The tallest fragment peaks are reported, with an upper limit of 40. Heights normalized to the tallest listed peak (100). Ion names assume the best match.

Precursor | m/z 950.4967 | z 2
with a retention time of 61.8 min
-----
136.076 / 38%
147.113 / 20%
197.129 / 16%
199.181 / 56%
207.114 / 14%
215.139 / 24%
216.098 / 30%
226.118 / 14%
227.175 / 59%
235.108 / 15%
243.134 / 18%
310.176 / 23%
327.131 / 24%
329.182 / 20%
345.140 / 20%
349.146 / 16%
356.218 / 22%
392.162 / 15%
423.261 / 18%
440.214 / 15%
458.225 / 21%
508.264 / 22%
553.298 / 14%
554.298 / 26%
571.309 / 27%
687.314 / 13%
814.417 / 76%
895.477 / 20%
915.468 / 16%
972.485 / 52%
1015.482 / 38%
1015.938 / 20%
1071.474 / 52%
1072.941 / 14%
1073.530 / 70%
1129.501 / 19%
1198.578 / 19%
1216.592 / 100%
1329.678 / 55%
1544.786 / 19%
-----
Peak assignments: 147.113 y1 +K, 310.176 y2 +Y, 423.261 y3 +L, 554.298 y4 +M, 814.417 y6 +PY, 915.468 y7 +T, 972.485 y8 +G, 1073.530 y9 +T, 1216.592 y10 +E[+14.0157], 1329.678 y11 +I, 227.175 b2 +IL, 356.218 b3 +E, 571.309 b5 +SQ, 1198.578 y10-H2O, 553.298 b5-H2O, 199.181 a2, 215.139 internal LE-CO, 216.098 internal SQ, 243.134 internal LE, 327.131 internal ESQ-H2O, 329.182 internal SQI, 345.140 internal ESQ, 392.162 internal PYM, 458.225 internal LESQ, 136.076 imm. Y
Match: ILESQIE[+14.0157]TGTPYMLYK, probable
Modified residues: methylation on E7; Monoisotopic mass: 1898.9700 Da; Backbone bonds with an ion: 12 of 15; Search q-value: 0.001

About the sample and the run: Sample organism: Maribacter sp. MAR_2009_72. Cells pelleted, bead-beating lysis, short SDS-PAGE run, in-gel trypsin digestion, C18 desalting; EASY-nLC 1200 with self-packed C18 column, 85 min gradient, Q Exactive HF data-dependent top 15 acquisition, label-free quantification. Experimental condition: strain: MAR_2009_72 (DSM 29384); material: cells; medium: HaHa_100V with 0.3 g/L casamino acids; treatment: galactose; dose: 2 g/L; time: harvest at OD600 0.25. The peptides come from proteins digested with trypsin. The mass spectrometer used was Q Exactive HF, with HCD as the fragmentation method.